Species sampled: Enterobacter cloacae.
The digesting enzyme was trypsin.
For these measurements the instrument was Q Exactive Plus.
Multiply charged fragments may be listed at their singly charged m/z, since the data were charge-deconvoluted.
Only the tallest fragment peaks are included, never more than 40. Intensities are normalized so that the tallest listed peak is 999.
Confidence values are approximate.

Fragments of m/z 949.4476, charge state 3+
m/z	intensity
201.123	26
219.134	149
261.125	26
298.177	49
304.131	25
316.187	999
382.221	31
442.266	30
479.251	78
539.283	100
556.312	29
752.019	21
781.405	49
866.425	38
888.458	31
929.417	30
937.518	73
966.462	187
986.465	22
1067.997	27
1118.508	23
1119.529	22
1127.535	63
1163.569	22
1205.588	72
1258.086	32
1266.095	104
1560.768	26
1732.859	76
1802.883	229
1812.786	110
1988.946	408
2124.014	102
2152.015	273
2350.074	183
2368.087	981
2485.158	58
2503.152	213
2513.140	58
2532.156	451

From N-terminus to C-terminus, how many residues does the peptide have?
The peptide is 26 residues long.

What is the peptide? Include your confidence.
KAELNPQRPESFYGGGAEGYTDYPSL
Chance of being right: 99%
Also possible: -

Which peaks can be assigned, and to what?
ion	m/z
y2-H2O+	201.123
y2+	219.134
internal YP	261.125
y3-H2O+	298.177
y3+	316.187
internal PQR	382.221
b4+	442.266
y4+	479.251
b5-NH3+	539.283
b5+	556.312
b16++	866.425
b8+	937.518
b18++	966.462
b19-NH3++	986.465
b20-NH3++	1067.997
b21-NH3++	1118.508
b23++	1266.095
b13+	1560.768
b17+	1802.883
y17+	1812.786
b19+	1988.946
a20+	2124.014
b20+	2152.015
b22-H2O+	2350.074
b22+	2368.087
b23-H2O+	2513.140

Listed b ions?
b4, b5, b8, b13, b16, b17, b18, b19, b20, b22 and b23.

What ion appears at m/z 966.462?
The ion b18++ gives the peak at m/z 966.462; it corresponds to the first 18 residues (KAELNPQRPESFYGGGAE), charge 2+.

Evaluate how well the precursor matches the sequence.
The m/z should be 949.4471 in theory, so the error is +0.5 ppm.

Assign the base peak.
It is y3+ at m/z 316.187: the last 3 residues (PSL), charge 1+.